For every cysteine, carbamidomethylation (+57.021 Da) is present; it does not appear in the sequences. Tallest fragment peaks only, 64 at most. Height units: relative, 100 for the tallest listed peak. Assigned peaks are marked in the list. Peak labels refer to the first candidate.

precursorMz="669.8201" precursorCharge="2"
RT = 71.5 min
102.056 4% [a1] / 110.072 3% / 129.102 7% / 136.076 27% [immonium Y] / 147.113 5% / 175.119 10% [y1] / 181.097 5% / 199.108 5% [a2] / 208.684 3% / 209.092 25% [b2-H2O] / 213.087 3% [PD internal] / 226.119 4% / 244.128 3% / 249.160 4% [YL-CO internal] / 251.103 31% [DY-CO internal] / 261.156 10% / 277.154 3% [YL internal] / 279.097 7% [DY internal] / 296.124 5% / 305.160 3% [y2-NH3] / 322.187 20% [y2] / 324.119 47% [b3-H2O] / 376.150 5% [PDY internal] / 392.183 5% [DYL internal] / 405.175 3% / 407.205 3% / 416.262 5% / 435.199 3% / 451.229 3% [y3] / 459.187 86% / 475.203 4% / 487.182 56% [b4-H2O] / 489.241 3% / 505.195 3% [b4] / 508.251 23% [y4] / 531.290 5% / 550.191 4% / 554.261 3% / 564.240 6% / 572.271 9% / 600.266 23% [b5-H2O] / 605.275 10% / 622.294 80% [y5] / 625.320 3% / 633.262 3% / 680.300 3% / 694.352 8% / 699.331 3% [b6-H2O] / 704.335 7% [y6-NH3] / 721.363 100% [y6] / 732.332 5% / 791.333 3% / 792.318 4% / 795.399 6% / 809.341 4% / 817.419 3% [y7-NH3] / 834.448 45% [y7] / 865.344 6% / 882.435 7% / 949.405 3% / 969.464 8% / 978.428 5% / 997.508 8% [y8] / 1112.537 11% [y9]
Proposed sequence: EPDYLVNGEFR (almost certain)
Elemental formula: C60H87N15O20
Monoisotopic mass: 1337.6252 Da
Mass error: +0.3 ppm
Bonds covered: 9 of 10
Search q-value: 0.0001
Likely interfering peptide: QHEGDLEASASSTYDLQR [z=3] - 416.262 [y3], 531.290 [y4], 680.300 [b6], 694.352 [y5], 795.399 [y6], 809.341 [b7], 882.435 [y7], 969.464 [y8]

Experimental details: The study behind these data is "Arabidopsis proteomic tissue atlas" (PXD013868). The biological source of the sample is Arabidopsis thaliana. Proteolytic enzyme: trypsin. Setup: Q Exactive HF, HCD.